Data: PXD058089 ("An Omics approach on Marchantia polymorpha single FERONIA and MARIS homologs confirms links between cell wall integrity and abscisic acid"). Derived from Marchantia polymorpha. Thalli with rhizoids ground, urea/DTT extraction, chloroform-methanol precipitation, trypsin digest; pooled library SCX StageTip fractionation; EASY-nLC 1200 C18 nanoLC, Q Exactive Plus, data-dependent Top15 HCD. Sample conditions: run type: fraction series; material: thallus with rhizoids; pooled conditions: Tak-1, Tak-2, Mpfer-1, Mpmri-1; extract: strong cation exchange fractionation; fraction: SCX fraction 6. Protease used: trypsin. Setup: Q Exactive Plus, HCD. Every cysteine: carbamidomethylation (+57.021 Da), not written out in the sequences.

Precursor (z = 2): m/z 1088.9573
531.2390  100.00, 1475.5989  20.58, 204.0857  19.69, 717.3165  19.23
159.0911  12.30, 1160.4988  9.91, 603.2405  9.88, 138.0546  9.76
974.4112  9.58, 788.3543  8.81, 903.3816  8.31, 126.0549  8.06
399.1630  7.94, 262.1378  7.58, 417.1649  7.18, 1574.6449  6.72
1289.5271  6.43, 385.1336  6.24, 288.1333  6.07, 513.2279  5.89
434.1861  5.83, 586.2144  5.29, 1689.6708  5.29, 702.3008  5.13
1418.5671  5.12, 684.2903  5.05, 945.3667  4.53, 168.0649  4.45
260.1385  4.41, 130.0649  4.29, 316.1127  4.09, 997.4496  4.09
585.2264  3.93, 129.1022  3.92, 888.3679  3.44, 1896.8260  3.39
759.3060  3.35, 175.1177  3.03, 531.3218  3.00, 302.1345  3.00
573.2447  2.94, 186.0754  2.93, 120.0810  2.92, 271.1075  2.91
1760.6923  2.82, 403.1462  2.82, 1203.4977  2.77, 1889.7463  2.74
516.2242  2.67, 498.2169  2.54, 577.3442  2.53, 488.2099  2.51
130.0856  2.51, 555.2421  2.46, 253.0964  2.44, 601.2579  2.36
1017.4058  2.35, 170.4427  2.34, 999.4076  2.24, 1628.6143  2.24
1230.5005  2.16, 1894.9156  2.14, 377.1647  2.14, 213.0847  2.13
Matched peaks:
129.1022,y1-H2O
130.0856,y1-NH3
159.0911,imm. W
260.1385,a2
262.1378,y2
288.1333,b2
302.1345,int(TEA)
316.1127,int(EAD)
377.1647,y3
385.1336,int(PGDD)
399.1630,b3-H2O
417.1649,y4-NH3
434.1861,y4
488.2099,b4
513.2279,y5-H2O
531.2390,y5
585.2264,b5-H2O
603.2405,b5
684.2903,b6-H2O
702.3008,b6
717.3165,y6
788.3543,y7
888.3679,b8
903.3816,y8
974.4112,y9
999.4076,b9-H2O
1017.4058,b9
1160.4988,y10
1203.4977,b10
1289.5271,y11
1418.5671,y12
1475.5989,y13
1574.6449,y14
1689.6708,y15
1889.7463,y17
Candidate sequences: {"WTEADVGEEWADAWPGDDK": "near certain, 99%"}
Calculated mass: 2175.9021 Da; Precursor mass error: -1.0 ppm; Order not shown by the fragments: W1-T2, E3-A4, D18-K19